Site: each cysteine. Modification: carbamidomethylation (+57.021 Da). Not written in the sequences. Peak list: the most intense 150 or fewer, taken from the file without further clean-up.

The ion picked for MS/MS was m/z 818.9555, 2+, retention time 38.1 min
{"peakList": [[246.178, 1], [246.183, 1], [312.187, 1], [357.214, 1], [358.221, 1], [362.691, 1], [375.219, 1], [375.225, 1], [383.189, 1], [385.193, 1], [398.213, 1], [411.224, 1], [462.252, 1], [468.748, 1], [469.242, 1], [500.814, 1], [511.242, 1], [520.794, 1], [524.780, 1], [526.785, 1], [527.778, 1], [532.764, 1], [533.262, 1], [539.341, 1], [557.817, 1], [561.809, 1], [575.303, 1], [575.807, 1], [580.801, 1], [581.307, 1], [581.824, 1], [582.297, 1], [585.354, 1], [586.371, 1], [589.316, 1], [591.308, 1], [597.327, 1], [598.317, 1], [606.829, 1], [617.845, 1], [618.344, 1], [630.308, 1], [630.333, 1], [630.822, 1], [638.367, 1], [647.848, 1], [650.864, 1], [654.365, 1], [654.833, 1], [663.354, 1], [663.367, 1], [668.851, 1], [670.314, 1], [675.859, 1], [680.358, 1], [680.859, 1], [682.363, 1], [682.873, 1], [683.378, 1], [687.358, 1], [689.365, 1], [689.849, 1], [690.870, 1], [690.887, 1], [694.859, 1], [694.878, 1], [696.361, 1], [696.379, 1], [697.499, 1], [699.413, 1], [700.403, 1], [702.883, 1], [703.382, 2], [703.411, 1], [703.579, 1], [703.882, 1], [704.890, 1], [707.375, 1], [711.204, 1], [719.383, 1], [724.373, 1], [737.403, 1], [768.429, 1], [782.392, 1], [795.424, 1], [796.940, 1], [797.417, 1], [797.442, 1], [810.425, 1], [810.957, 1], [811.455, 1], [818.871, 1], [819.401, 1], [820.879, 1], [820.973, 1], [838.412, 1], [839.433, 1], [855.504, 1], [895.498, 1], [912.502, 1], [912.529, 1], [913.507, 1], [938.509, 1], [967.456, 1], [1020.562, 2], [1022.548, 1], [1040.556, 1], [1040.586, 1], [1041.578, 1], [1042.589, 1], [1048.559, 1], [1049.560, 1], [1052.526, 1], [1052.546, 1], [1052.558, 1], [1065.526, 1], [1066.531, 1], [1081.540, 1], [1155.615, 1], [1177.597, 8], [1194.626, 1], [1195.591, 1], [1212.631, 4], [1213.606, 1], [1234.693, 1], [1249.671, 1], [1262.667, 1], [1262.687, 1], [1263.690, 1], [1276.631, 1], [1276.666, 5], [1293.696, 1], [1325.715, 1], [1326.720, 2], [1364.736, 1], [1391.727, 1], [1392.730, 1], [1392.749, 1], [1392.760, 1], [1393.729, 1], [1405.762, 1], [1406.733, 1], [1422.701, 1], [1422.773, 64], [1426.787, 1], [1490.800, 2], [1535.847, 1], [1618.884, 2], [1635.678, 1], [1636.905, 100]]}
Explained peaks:
246.183,y2
375.225,y3
585.354,y5
699.413,y6
855.504,y7
912.529,y8
1040.586,y9
520.794,y9++
1155.615,y10
1212.631,y11
1325.715,y12
663.367,y12++
1422.773,y13
1535.847,y14
768.429,y14++
312.187,b3
597.327,b6
938.509,b9
1052.546,b10
526.785,b10++
575.303,b11++
1262.687,b12
1391.727,b13
696.361,b13++
1490.800,b14
357.214,y3-H2O
895.498,y8-NH3
1194.626,y11-H2O
1195.591,y11-NH3
654.365,y12-H2O++
702.883,y13-H2O++
703.382,y13-NH3++
707.375,b7-H2O
687.358,b13-H2O++
1234.693,a12
1636.905,precursor
383.189,int PIGD
575.807,b11++ M+1
703.882,y13-NH3++ M+1
1263.690,b12 M+1
1326.720,y12 M+1
1392.730,b13 M+1
1393.729,b13 M+2
Match: TIPIGDQGRNPIEVK - high
Modified residues: none
Molecular formula: C71H121N21O23
Calculated monoisotopic mass: 1635.8944 Da
Precursor error: +1.2 ppm
Bonds covered: 14 of 14

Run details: Sample organism: Chryseobacterium nematophagum. Experimental condition: material: culture supernatant (secreted proteins); genotype: wild type; time: overnight culture; extract: TCA precipitation. Digestion protease: trypsin. Data acquired on timsTOF HT.